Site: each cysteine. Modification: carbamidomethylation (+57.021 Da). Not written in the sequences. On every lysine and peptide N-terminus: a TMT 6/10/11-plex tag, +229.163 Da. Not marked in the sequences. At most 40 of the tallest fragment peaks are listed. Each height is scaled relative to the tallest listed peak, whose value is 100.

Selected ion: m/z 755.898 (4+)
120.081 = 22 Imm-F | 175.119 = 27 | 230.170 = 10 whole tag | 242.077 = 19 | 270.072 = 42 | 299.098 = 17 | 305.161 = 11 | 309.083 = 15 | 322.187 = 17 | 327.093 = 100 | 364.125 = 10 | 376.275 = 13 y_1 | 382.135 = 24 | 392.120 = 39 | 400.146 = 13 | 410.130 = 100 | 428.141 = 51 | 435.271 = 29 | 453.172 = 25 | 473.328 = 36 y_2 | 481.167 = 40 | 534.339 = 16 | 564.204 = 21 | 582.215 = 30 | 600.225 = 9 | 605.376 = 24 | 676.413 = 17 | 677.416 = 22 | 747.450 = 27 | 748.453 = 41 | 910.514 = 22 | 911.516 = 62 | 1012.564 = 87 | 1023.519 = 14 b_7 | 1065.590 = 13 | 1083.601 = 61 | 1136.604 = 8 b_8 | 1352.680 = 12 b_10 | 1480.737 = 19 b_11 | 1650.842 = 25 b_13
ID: TPGTWNHITDQIGMFSFTGLNPK (strong, 90%)
Molecular formula: C132[13C]8H212N32[15N]2O38S; Calculated monoisotopic mass: 3019.5632 Da; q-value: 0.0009; Neutral mass: 3019.563 Da; Order not fixed by the main ion series: T1-H7, T9-D10, I12-G13, M14-N21

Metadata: Species: Homo sapiens. The sample: material: esophageal biopsy; multiplexed: Barrett's esophagus, paired adjacent normal and non-Barrett's control biopsies. Peptides were produced with trypsin as the protease. These spectra were measured on Q Exactive HF-X. Peaks come from MaxQuant's processed lists, in which most multiply charged fragments are given as 1+.